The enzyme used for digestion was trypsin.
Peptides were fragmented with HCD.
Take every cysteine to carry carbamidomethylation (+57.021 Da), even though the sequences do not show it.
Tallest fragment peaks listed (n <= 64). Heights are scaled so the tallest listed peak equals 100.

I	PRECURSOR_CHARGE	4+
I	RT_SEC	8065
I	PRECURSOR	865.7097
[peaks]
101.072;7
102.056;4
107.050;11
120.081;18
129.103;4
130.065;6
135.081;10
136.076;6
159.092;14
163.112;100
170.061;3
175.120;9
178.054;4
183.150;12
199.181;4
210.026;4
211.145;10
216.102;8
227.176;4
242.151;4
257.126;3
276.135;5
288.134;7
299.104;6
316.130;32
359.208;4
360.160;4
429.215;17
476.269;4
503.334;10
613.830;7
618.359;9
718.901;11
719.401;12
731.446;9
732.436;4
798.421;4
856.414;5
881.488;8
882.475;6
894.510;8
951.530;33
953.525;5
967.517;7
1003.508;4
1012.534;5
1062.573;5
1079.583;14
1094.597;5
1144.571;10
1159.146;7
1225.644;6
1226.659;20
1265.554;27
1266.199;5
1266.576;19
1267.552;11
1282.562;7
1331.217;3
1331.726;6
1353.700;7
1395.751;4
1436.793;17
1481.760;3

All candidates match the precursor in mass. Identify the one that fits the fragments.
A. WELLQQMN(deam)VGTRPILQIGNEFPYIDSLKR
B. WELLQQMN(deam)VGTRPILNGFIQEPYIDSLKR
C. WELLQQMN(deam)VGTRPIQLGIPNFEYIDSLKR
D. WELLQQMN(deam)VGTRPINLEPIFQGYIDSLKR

Answer: D
Match counts for b and y ions: 13 for A, 13 for B, 13 for C and 21 for D.

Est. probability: 85%
Also possible: WELLQQMNVGTRPINLEPIFQGYIDSLKR at M+1 (prob. 5%)
Marked peaks, taking the likeliest candidate:
y1: 175.120
y4: 503.334
y5: 618.359
y6: 731.446
y7: 894.510
y8: 951.530
y8++: 476.269
y9: 1079.583
y10: 1226.659
y10++: 613.830
y12: 1436.793
y12++: 718.901
y16++: 953.525
y20++: 1159.146
y22++: 1266.199
y23++: 1331.726
y24++: 1395.751
b2: 316.130
b3: 429.215
b6: 798.421
b17++: 1012.534
y9-NH3: 1062.573
b17-H2O++: 1003.508
a2: 288.134
internal PI-CO: 183.150
internal LL-CO: 199.181
internal PI: 211.145
internal LL: 227.176
internal LQ: 242.151
internal QQ: 257.126
internal FQ: 276.135
Q immonium: 101.072
E immonium: 102.056
F immonium: 120.081
Y immonium: 136.076
W immonium: 159.092
y12++ isotope: 719.401